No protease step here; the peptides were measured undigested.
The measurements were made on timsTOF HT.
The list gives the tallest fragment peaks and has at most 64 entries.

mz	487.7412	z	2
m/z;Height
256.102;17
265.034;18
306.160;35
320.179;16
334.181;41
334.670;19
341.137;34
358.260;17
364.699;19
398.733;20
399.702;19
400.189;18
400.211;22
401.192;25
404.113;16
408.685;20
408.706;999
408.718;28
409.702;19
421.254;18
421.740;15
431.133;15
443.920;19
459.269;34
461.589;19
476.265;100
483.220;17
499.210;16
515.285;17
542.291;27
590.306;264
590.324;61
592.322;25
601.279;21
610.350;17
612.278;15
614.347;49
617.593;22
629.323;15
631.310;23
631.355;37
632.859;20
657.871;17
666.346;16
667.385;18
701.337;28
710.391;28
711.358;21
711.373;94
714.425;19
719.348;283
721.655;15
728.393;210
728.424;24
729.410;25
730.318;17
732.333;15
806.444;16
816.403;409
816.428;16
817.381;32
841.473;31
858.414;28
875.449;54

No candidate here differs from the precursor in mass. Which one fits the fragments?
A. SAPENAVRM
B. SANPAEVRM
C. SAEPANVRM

Candidate A. Counting the matched b and y ions gives 7 for A, 3 for B and 4 for C.

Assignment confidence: 99%
Explained peaks:
306.160,y2
476.265,y4
590.306,y5
719.348,y6
816.403,y7
408.706,y7^2
499.210,b5
701.337,y6-18
399.702,y7-18^2
400.189,y7-17^2